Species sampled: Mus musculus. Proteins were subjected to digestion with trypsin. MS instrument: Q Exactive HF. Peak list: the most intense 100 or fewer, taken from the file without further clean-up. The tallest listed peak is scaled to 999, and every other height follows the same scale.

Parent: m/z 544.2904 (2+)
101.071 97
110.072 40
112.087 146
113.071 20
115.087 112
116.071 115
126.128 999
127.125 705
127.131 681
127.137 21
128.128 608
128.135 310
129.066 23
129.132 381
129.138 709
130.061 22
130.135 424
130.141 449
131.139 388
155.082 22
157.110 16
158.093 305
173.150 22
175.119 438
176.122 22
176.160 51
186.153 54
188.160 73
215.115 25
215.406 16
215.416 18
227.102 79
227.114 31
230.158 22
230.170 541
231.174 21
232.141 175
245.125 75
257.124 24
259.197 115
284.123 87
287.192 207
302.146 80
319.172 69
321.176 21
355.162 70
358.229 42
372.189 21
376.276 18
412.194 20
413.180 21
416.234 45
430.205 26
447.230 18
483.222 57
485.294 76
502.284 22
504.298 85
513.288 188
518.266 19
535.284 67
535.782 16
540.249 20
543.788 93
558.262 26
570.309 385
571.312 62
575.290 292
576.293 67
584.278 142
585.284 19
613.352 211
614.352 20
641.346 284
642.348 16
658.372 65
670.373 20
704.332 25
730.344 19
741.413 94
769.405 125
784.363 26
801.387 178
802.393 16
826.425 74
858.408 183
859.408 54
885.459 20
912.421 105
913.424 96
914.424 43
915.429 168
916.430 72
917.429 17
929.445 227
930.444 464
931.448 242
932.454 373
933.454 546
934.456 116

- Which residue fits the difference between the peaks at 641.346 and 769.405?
  The gap comes to 128.059. The residue that fits is glutamine (Q), residue mass 128.059.

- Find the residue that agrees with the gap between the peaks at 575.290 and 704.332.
  The distance between the peaks is 129.042, which fits the residue mass of glutamate (E), 129.043.

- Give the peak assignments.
  101.071: Imm-Q
112.087: Imm-R-NH3
126.128: reporter ion
127.125: reporter ion
127.131: reporter ion
127.137: reporter ion
128.128: reporter ion
128.135: reporter ion
129.132: reporter ion
129.138: reporter ion
130.135: reporter ion
130.141: reporter ion
131.139: reporter ion
157.110: y1-H2O+
158.093: y1-NH3+
175.119: y1+
176.122: y1+ isotope
215.115: y4-H2O++
230.170: cleaved tag
231.174: cleaved tag isotope
245.125: y2-NH3+
257.124: internal GAQ
259.197: a1+
284.123: internal PEG
287.192: b1+
302.146: y3-NH3+
319.172: y3+
355.162: internal PEGA
430.205: y4-NH3+
447.230: y4+
483.222: internal PEGAQ
485.294: a3+
513.288: b3+
518.266: y5+
535.284: precursor-H2O++
535.782: precursor-H2O++ isotope
558.262: y6-NH3+
570.309: b4+
571.312: b4+ isotope
575.290: y6+
576.293: y6+ isotope
613.352: a5+
614.352: a5+ isotope
641.346: b5+
642.348: b5+ isotope
704.332: y7+
741.413: a6+
769.405: b6+
784.363: y8-NH3+
801.387: y8+
802.393: y8+ isotope
826.425: b7+

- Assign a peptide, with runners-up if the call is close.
  [TMT6plex]-GPEGAQGSR [99%]

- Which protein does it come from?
  Collagen alpha-1(II) chain (Col2a1, P28481), residues 384 to 392.

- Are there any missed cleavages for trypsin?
  No site was missed.

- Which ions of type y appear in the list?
  y1, y3, y4, y5, y6, y7 and y8.

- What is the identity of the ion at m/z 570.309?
  Peak m/z 570.309 -> b4+: the first 4 residues (GPEG), charge 1+.